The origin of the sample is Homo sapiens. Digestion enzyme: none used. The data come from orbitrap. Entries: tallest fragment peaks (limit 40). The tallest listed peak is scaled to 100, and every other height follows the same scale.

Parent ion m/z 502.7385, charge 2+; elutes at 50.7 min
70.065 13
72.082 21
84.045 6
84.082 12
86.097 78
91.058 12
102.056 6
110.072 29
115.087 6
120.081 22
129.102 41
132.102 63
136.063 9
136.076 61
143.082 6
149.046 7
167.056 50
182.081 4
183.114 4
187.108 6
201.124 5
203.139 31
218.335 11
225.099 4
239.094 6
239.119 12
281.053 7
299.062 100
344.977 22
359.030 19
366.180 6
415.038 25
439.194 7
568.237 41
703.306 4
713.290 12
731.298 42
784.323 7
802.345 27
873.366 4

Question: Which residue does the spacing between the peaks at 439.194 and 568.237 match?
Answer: For a gap of 129.043, the match is glutamate (E), with residue mass 129.043.

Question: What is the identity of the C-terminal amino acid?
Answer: The residue is leucine or isoleucine (L/I).

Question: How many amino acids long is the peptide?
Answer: It has 9 residues.

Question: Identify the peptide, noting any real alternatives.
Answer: {"HTAEEYAAL": 0.99}

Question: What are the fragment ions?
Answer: 84.05 [imm(E-H2O)]; 86.10 [imm(L/I)]; 102.06 [imm(E)]; 110.07 [imm(H)]; 115.09 [internal AA-CO]; 132.10 [y1]; 136.08 [imm(Y)]; 143.08 [internal AA]; 203.14 [y2]; 239.12 [b2]; 439.19 [b4]; 568.24 [b5]; 703.31 [a6]; 713.29 [b6-H2O]; 731.30 [b6]; 784.32 [b7-H2O]; 802.35 [b7]; 873.37 [b8]

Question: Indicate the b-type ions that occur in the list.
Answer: b2, b4, b5, b6, b7 and b8.

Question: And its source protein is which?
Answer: NmrA-like family domain-containing protein 1 (NMRAL1, Q9HBL8), residues 219 to 227.